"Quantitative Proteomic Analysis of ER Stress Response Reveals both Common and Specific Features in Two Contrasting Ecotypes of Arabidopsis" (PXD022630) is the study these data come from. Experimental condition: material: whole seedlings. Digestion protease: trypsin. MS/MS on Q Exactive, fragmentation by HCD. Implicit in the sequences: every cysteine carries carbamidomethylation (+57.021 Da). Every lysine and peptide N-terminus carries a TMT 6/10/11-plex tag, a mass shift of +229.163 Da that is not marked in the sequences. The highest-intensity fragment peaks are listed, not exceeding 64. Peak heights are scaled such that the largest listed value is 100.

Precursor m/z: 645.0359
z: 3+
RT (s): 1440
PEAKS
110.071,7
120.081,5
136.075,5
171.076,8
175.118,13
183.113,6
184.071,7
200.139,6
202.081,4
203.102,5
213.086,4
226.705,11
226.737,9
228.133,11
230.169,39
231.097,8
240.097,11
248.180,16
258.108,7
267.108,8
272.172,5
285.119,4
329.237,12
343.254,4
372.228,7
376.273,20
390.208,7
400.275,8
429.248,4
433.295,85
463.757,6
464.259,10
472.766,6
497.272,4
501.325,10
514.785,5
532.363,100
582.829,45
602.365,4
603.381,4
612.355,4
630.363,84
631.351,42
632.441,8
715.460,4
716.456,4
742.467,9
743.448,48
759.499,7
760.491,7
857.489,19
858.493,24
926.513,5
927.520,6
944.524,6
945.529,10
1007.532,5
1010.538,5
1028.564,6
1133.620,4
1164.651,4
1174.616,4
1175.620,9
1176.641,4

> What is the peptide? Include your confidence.
VATEINSTEQVVGK
Est. probability: 99%

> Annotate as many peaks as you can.
184.071 internal NS-H2O; 200.139 internal IN-CO; 202.081 internal NS; 203.102 internal TE-CO; 213.086 internal TE-H2O; 228.133 internal IN; 230.169 whole tag; 231.097 internal TE; 240.097 internal EQ-H2O; 258.108 internal EQ; 329.237 b1+; 376.273 y1+; 400.275 b2+; 433.295 y2+; 501.325 b3+; 532.363 y3+; 602.365 a4+; 612.355 b4-H2O+; 630.363 b4+; 715.460 a5+; 742.467 y5-NH3+; 743.448 b5+; 857.489 b6+; 926.513 b7-H2O+; 927.520 b7-H2O+ iso1; 944.524 b7+; 1174.616 b9+

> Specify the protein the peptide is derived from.
Magnesium-chelatase subunit ChlI-1, chloroplastic (CHLI1, P16127), residues 64 to 77; the same sequence is also encoded elsewhere (other genes: 1).

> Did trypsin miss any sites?
None present.

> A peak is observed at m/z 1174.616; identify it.
m/z 1174.616 corresponds to b9+, i.e. the first 9 residues (VATEINSTE), charge 1+.

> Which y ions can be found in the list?
y1, y2 and y3.